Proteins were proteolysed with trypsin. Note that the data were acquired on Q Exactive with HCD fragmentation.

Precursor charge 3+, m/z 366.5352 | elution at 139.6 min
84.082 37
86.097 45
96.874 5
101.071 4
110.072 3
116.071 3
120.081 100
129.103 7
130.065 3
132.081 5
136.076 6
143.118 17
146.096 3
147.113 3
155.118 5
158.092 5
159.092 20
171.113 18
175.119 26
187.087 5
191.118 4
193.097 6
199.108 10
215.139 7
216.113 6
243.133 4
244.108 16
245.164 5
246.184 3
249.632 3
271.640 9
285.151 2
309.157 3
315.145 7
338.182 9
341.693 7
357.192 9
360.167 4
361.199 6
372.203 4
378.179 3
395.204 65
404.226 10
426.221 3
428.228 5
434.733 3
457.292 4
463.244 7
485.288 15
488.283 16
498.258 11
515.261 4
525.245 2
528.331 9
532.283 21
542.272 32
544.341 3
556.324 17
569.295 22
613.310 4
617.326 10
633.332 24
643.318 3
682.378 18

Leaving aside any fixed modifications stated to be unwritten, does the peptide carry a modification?
No, none to report.

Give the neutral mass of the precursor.
1096.584 Da = 3 × (m/z − 1.00728).

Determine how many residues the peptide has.
A total of 9 residues.

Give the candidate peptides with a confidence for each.
KWGLAFGYR [very strong, 99%]

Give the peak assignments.
immonium K-NH3 (84.082), immonium L/I (86.097), immonium F (120.081), immonium Y (136.076), internal GL-CO (143.118), b2 2+ (158.092), immonium W (159.092), internal GL (171.113), y1 (175.119), internal WG-CO (216.113), internal WG (244.108), y4 2+ (271.640), y2 (338.182), internal WGL (357.192), b3 (372.203), y3-NH3 (378.179), y3 (395.204), internal WGLA (428.228), a4 (457.292), b4 (485.288), y4-NH3 (525.245), a5 (528.331), y4 (542.272), b5 (556.324), y5 (613.310)

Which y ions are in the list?
y1, y2, y3, y4 and y5.

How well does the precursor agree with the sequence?
The m/z should be 366.5345 in theory, so the error is +1.8 ppm.

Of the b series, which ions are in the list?
b2, b3, b4 and b5.

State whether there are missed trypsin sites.
After K1; 1 in total.